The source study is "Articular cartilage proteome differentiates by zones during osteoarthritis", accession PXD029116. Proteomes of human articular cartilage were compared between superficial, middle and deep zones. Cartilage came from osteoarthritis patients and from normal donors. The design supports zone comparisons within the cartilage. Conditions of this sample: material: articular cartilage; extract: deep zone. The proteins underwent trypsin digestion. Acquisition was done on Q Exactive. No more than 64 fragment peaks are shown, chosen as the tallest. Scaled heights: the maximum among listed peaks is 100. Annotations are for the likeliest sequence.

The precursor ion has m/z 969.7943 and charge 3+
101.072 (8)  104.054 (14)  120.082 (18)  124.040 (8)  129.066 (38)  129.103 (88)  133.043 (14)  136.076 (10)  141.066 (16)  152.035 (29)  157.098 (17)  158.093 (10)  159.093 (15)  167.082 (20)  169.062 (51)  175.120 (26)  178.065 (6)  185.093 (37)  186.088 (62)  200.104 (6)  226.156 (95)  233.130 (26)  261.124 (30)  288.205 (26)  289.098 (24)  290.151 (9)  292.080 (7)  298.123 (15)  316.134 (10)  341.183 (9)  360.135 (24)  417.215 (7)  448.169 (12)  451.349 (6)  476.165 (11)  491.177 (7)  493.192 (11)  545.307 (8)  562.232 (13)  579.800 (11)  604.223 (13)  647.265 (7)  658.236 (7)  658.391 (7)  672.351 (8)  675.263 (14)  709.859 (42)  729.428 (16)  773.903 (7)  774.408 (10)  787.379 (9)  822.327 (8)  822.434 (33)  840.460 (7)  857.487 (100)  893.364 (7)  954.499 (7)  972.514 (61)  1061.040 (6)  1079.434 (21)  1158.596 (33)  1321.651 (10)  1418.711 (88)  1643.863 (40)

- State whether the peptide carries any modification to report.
  Yes. Reportable: carbamidomethylation on C6 and deamidation on N18.

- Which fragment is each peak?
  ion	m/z
y_1	175.120
y_2	288.205
y_4	545.307
y_5	658.391
y_6	729.428
y_7	857.487
y_8	972.514
y_9	1158.596
y_9++	579.800
y_10	1321.651
y_11	1418.711
y_11++	709.859
y_12++	773.903
y_13	1643.863
y_13++	822.434
b_2	186.088
y_7-NH3	840.460
y_8-H2O	954.499
b_2-NH3	169.062
a_2	158.093
int(PS-CO)	157.098
int(PS-H2O)	167.082
int(PS)	185.093
int(QA)	200.104
int(PK)	226.156
int(PY-CO)	233.130
int(PY)	261.124
int(C(+57.02)Q)	289.098
int(AFA)	290.151
int(MC(+57.02))	292.080
int(PSM-H2O)	298.123
int(PSM)	316.134
int(DPK)	341.183
int(C(+57.02)QA)	360.135
int(PSMC(+57.02))	476.165
int(MC(+57.02)QA)	491.177
int(PYWN(+0.98))	562.232
int(PSMC(+57.02)Q)	604.223
int(PKPYW)	672.351
int(PSMC(+57.02)QA)	675.263
int(PKPYWN(+0.98))	787.379
Q immonium	101.072
M immonium	104.054
F immonium	120.082
C(cam) immonium	133.043
Y immonium	136.076
W immonium	159.093
y_12++ isotope	774.408

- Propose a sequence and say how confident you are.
  #1 GQPSMC(+57.02)QAFAADPKPYWN(+0.98)QALQELR | 99%

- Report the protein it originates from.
  Fibroblast growth factor-binding protein 2 (FGFBP2, Q9BYJ0), residues 76 to 100.

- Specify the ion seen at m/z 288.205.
  The peak at m/z 288.205 is assigned to y_2, which represents the last 2 residues (LR), charge 1+.

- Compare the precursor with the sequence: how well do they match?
  We calculate m/z 969.7899, so the error is +4.5 ppm.